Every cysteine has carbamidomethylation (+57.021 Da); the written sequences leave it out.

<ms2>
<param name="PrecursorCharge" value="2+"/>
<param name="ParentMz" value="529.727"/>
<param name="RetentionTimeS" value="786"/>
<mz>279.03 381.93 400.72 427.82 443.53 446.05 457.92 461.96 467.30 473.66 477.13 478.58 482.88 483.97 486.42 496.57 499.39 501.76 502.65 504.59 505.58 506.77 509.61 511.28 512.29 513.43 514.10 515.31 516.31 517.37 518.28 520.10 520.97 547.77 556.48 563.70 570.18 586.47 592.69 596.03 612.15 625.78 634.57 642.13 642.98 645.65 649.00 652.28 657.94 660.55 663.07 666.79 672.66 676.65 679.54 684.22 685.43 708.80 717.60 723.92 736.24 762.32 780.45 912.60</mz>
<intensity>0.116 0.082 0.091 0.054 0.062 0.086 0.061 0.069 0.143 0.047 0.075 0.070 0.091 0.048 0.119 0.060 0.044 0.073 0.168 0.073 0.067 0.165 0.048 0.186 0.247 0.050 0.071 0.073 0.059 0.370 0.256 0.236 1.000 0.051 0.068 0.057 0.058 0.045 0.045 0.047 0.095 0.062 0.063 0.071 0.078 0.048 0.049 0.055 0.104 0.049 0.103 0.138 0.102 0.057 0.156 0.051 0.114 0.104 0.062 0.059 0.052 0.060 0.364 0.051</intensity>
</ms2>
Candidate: YDTSQEMGK
ID confidence: 98%
Lower-ranked matches: nothing close
Formula: C43H67N11O18S; Cleavages seen: 4 of 8; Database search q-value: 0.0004; From protein: Methionine gamma-lyase (mdeA_1, A0A136WFP8); Measured neutral mass: 1057.439 Da; Stretches of unproven order: Y1-D2, Q5-G8
Matched peaks: p-H2O++ at 520.97 | y7 at 780.45 | y6 at 679.54 | b4 at 467.30 | b2 at 279.03 | y7-H2O++ at 381.93 | b8 at 912.60

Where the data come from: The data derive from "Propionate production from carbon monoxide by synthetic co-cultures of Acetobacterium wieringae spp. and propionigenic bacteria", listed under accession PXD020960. The study's record names Acetobacterium wieringae and Anaerotignum neopropionicum DSM 3847. Proteolysis was carried out with trypsin. Mass spectrometer: LTQ Orbitrap. Fragmentation method: CID. The fragment scans are low resolution (about ±0.5 m/z).